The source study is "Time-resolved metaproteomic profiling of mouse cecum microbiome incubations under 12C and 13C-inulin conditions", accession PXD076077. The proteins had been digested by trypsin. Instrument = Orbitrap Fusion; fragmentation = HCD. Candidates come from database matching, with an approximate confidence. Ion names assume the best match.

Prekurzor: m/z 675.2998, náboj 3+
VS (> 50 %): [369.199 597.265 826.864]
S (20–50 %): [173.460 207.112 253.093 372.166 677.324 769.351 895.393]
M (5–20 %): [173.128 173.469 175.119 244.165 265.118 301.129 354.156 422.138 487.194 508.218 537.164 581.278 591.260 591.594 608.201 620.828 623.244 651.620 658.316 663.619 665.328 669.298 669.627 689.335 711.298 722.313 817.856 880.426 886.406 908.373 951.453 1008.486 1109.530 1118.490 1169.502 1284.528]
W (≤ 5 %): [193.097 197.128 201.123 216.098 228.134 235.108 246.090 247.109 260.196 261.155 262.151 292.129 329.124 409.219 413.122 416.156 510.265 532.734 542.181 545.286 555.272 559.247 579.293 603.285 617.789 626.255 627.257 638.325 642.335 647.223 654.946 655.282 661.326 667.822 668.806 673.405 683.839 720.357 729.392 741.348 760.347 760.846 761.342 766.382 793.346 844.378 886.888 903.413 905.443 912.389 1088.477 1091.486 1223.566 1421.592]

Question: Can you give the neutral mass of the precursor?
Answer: 2022.878 Da, i.e. (m/z − 1.00728) × 3.

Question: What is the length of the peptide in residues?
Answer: Peptide length = 17 residues.

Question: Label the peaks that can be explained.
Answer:
mz,ion
175.119,y1
369.199,y3
581.278,y5
579.293,y10^2
689.335,y12^2
769.351,y13^2
826.864,y14^2
895.393,y15^2
597.265,y15^3
651.620,y16^3
235.108,b2
372.166,b3
487.194,b4
647.223,b5
722.313,b12^2
720.357,y6-NH3
760.347,y13-H2O^2
817.856,y14-H2O^2
886.888,y15-NH3^2
354.156,b3-H2O
207.112,a2
669.298,prec-H2O^3
669.627,prec-NH3^3
247.109,int(YT-H2O)
253.093,int(HD)
265.118,int(YT)
301.129,int(YH)
413.122,int(HDC(+57.02))
416.156,int(YHD)
760.846,y13-H2O^2+i
761.342,y13-H2O^2+2i

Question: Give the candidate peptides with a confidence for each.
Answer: AYHDC(+57.02)GYTGYVRPDHGR
Probability: 99%